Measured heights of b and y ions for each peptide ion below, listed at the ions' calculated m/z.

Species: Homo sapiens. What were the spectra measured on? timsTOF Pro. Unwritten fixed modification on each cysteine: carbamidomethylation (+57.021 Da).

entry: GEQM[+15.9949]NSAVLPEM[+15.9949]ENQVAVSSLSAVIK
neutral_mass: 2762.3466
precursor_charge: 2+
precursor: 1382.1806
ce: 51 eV
productMz: [359.2653,430.3024,517.3344,576.2083,663.2403,717.4505,734.2774,804.4825,833.3458,903.5510,946.4299,974.5881,1172.5253]
abundance: [60,60,69,100,40,74,37,58,95,62,66,77,15]
ion: ["y3","y4","y5","b5","b6","y7","b7","y8","b8","y9","b9","y10","b11"]

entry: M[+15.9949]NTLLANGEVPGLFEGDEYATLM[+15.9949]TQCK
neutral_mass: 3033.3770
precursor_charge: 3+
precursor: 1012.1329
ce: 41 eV
productMz: [262.0856,307.1435,363.1333,476.2173,536.2497,589.3014,660.3385,683.2851,774.3815,796.3692,897.4169,968.4540,988.4424,1059.5139,1131.0087,1131.5173,1213.5881,1561.6509]
abundance: [87,28,47,84,45,81,47,46,33,73,53,47,87,100,80,27,25,93]
ion: ["b2","y2","b3","b4","y4","b5","b6","y5","b7","y6","y7","y8","y17++","b10","y20++","y9","b12","y13"]

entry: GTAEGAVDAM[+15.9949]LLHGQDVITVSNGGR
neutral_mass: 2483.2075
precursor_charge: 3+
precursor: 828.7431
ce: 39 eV
productMz: [230.1135,359.1561,403.2048,416.1776,487.2147,490.2368,670.3393,690.3529,772.3472,949.9731,999.5073,1017.5323,1063.5366,1128.0579]
abundance: [32,78,45,68,100,19,49,45,72,11,51,21,45,38]
ion: ["b3","b4","y4","b5","b6","y5","y13++","y7","b9","y18++","y19++","y10","y21++","y22++"]

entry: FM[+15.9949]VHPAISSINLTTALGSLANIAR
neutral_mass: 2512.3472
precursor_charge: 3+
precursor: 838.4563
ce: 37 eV
productMz: [246.1561,295.1111,359.2401,394.1795,406.7098,457.7745,473.2831,493.7419,531.2384,544.3202,594.3408,607.3054,628.2912,657.4042,663.8474,699.3283,714.3712,744.4363,764.8951,800.4136,801.4577,812.4124,851.4783,856.9556,885.4664,899.4444,914.5418,985.5244,985.5789,986.4764,992.0653,1021.0430,1086.6266,1099.5604,1134.6064,1187.6743,1213.6034,1326.6875,1427.7351]
abundance: [12,12,16,8,17,16,28,14,15,70,17,32,8,20,41,25,9,46,12,8,100,17,10,18,11,9,38,5,12,12,2,21,17,12,4,13,19,4,2]
ion: ["y2","b2","y3","b3","b7++","y9++","y4","b9++","b4","y5","y12++","b11++","b5","y6","b12++","b6","b13++","y7","b14++","b15++","y8","b7","y17++","b16++","b17++","b8","y9","b19++","y10","b9","y20++","b20++","y11","b10","b22++","y12","b11","b12","b13"]

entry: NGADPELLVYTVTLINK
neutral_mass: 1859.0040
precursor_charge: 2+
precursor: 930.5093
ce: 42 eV
productMz: [243.1088,261.1557,358.1357,374.2398,487.3239,584.2311,588.3715,687.4399,697.3151,788.4876,810.3992,909.4677,951.5510,1050.6194,1072.5310,1163.7035,1272.6471,1405.8301,1502.8828,1617.9098]
abundance: [51,21,67,47,54,20,36,30,54,40,36,47,26,100,38,36,27,15,17,42]
ion: ["b3","y2","b4","y3","y4","b6","y5","y6","b7","y7","b8","b9","y8","y9","b10","y10","b12","y12","y13","y14"]

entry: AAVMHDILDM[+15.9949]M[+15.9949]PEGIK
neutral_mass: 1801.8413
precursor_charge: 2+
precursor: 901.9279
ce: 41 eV
productMz: [510.2493,543.3137,625.2762,738.3604,837.3845,1065.4955,1178.5796,1293.6064,1430.6654]
abundance: [100,46,37,61,49,23,31,37,18]
ion: ["b5","y5","b6","b7","y7","y9","y10","y11","y12"]